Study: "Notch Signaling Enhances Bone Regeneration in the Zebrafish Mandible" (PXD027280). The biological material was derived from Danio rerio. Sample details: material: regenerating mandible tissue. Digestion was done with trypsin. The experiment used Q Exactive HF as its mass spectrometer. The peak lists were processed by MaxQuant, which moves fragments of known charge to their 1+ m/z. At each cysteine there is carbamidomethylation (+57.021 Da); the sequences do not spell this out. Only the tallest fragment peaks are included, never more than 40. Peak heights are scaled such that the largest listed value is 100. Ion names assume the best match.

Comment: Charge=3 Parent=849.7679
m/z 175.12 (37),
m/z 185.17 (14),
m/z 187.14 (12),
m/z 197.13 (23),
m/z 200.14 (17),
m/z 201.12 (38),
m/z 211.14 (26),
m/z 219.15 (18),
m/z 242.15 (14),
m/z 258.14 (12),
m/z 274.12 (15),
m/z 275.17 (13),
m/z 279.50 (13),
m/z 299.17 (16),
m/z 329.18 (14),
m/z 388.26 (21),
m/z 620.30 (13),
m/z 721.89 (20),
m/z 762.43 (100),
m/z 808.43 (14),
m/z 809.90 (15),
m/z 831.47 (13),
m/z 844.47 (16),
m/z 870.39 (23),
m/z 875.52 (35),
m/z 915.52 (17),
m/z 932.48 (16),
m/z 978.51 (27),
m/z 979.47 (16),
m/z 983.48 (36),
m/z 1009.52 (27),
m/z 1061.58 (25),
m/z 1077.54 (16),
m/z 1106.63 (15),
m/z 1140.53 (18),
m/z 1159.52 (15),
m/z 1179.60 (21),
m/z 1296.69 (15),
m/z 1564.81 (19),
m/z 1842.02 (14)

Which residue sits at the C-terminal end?
Residue: lysine (K).

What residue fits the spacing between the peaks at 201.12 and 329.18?
Observed difference: 128.06. Matching residue: glutamine (Q). Residue mass: 128.06.

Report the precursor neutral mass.
It is 2546.282 Da, since (m/z − 1.00728) × 3 gives that value.

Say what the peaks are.
197.13 = int(PV), 201.12 = b(2), 211.14 = int(IP), 242.15 = int(LQ), 258.14 = y(2)-NH3, 275.17 = y(2), 329.18 = b(3), 388.26 = y(3), 762.43 = y(7), 870.39 = b(7), 875.52 = y(8), 983.48 = b(8), 1061.58 = y(9), 1179.60 = b(10), 1564.81 = y(13)

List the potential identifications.
SLQIMCHIPVFCWISSTVLQK
Match confidence: firm

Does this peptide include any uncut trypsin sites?
No missed cleavages.